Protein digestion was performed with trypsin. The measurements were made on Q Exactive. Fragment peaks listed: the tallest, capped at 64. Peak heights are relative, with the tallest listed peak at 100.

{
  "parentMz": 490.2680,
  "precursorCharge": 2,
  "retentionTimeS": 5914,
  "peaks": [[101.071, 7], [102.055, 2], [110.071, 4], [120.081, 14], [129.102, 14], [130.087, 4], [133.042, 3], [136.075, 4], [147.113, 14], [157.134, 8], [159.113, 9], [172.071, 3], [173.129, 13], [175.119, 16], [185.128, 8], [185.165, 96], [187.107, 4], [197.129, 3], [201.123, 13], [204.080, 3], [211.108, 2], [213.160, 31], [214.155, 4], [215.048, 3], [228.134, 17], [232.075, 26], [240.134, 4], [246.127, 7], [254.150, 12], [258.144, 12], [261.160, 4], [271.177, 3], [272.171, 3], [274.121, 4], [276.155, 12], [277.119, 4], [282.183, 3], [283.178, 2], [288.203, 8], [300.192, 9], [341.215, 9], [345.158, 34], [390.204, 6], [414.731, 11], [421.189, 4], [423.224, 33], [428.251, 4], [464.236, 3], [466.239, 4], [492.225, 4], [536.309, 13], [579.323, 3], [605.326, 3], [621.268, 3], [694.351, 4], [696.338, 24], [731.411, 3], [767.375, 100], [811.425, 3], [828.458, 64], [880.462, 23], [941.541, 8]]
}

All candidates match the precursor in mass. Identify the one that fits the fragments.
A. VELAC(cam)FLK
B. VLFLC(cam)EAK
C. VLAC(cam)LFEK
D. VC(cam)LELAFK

C
Matched b and y ions per candidate: 2 for A, 4 for B, 8 for C and 2 for D.

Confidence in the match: 99%
Explained peaks:
y1: 147.113
y2: 276.155
y3: 423.224
y4: 536.309
y5: 696.338
y6: 767.375
y7: 880.462
b2: 213.160
y1-18: 129.102
y1-17: 130.087
y2-18: 258.144
a2: 185.165
int(LA-28): 157.134
int(LA): 185.128
int(AC(cam)-28): 204.080
int(AC(cam)): 232.075
int(C(cam)L-28): 246.127
int(LF): 261.160
int(C(cam)L): 274.121
int(FE): 277.119
int(LAC(cam)): 345.158
int(LFE): 390.204
int(C(cam)LF): 421.189
int(AC(cam)LF): 492.225
immonium E: 102.055
immonium F: 120.081
immonium C(cam): 133.042